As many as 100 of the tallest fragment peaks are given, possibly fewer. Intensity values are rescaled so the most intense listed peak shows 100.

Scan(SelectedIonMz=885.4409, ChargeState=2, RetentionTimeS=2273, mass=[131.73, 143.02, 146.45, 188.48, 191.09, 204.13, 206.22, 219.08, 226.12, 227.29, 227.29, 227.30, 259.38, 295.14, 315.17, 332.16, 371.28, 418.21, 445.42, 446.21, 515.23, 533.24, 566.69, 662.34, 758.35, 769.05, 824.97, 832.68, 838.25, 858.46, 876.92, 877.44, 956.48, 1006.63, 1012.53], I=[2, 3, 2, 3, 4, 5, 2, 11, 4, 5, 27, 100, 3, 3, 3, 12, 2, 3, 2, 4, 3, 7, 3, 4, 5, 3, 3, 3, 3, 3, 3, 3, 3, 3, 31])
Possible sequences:
* M(+15.99)ALNSPQPGPVESELGK: 99%
Mods: oxidation on M1; Formula: C75H124N20O27S; Calculated mass: 1768.8666 Da; Intensity explained: 35%; Backbone bonds with an ion: 8 of 16; From protein: Inositol 1,4,5-triphosphate receptor associated 1 (IRAG1, Q9Y6F6); Location: 308-324; Species: Homo sapiens; Neutral mass: 1768.867 Da; Stretches of unproven order: M1-A2, P6-Q7, P8-G9, P10-V11, E12-L15, G16-K17
Fragment matches:
* 1012.53 = y_10
* 332.16 = b_3
* 219.08 = b_2
* 533.24 = b_5
* 758.35 = b_7
* 204.13 = y_2
* 446.21 = b_4
* 191.09 = a_2
* 662.34 = y_6
* 515.23 = b_5-H2O
* 876.92 = prec-NH3^2+
* 418.21 = a_4
* 858.46 = y_8
* 315.17 = LNS internal

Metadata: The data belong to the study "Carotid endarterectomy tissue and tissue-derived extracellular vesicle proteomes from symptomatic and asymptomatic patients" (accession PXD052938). Taxonomy: Homo sapiens. The proteins underwent trypsin digestion. Fragmentation by HCD; spectra measured on Orbitrap Exploris 480.